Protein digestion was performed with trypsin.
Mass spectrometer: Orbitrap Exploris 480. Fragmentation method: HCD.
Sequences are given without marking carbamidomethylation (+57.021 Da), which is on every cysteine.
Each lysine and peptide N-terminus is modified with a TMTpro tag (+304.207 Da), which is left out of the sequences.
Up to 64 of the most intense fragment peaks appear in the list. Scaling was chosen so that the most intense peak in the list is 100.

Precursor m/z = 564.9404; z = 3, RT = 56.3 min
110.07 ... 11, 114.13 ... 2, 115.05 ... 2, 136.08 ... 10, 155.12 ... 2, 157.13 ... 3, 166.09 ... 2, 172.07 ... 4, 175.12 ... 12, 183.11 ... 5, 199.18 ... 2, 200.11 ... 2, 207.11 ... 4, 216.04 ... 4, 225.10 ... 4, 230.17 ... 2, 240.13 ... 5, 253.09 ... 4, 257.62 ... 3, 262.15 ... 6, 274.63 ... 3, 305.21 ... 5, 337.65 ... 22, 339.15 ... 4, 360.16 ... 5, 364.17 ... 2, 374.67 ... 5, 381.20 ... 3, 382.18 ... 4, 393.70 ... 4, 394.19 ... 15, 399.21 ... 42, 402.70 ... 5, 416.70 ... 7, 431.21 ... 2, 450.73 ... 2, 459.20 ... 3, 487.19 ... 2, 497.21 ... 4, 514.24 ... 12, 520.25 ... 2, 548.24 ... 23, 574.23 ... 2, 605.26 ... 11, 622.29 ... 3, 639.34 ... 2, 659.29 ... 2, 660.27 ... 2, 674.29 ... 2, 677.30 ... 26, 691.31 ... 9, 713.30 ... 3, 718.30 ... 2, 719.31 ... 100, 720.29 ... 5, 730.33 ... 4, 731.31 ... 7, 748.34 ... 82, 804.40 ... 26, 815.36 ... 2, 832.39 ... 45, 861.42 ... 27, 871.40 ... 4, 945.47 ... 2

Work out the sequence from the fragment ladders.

Neutral precursor mass: 1691.799 Da, from m/z 564.9404 at charge 3+.

Stepping through the y ions from the C-terminus, beginning from water plus a proton (19.018):
y1 175.12: +156.10 = R
y2 262.15: +87.03 = S
y3 399.21: +137.06 = H
y4 514.24: +115.03 = D
y5 677.30: +163.06 = Y
y6 748.34: +71.04 = A
y7 861.42: +113.08 = L/I
From the last y ion to the intact peptide (MH+): 831.39 = a gap, not read here

b ions in order from the N-terminus, measured from a proton (1.007):
b1 548.24: +547.23 = Y(+79.97) with the terminal +304.21
b2 605.26: +57.02 = G
b3 719.31: +114.05 = N
b4 832.39: +113.08 = L/I
b5 945.47: +113.08 = L/I

Matched to Y(ph)GNIIAYDHSR, 1691.799 Da calc. Telling L from I takes more than these masses.

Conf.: 99%
Peaks accounted for:
y1	175.12
y2	262.15
y3	399.21
y3++	200.11
y4	514.24
y4++	257.62
y5	677.30
y5++	339.15
y6	748.34
y6++	374.67
y7	861.42
y7++	431.21
b1	548.24
b2	605.26
b3	719.31
b4	832.39
b5	945.47
y3-H2O	381.20
y3-NH3	382.18
y4-NH3	497.21
y5-H2O	659.29
y5-NH3	660.27
y6-H2O	730.33
y6-NH3	731.31
b4-NH3	815.36
a1	520.25
a3	691.31
a4	804.40
internal-GN	172.07
internal-HS	225.10
internal-DH	253.09
internal-AYDH	487.19
immonium H	110.07
immonium Y	136.08
immonium Y(ph)	216.04
cleaved tag	305.21